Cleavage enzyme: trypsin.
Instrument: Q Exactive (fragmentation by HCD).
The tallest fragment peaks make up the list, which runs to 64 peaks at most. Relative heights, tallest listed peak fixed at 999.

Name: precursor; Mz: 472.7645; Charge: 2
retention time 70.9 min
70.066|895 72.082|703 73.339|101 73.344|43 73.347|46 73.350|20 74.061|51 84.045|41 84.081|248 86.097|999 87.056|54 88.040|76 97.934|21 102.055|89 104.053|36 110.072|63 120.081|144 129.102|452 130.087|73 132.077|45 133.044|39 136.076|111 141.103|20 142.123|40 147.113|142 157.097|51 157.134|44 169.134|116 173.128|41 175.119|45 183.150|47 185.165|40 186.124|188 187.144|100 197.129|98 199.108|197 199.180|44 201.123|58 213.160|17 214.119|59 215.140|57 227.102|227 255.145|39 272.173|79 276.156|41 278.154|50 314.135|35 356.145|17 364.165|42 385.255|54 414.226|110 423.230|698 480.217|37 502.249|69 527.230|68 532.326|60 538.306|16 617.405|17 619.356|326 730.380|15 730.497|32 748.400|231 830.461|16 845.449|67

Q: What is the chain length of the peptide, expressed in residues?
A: It has 8 residues.

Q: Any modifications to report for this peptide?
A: No.

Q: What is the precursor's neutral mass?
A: That works out to 943.514 Da: (m/z − 1.00728) × 2.

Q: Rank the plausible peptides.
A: VPESFLPR - 0.99

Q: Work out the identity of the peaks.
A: 86.10 is immonium L/I; 70.07 is immonium P; 72.08 is immonium V; 423.23 is y7^2+; 619.36 is y5; 748.40 is y6; 227.10 is int. PE; 199.11 is int. PE-28; 120.08 is immonium F; 169.13 is a2; 414.23 is y7-18^2+; 197.13 is b2; 102.06 is immonium E; 272.17 is y2; 845.45 is y7; 532.33 is y4; 385.26 is y3; 175.12 is y1; 84.05 is immonium E-18; 255.15 is y2-17; 314.14 is int. PES

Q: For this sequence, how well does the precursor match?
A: Calculation gives m/z 472.7636, hence an error of +1.8 ppm.

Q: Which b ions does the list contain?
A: b2.

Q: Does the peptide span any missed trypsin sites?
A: The peptide contains none.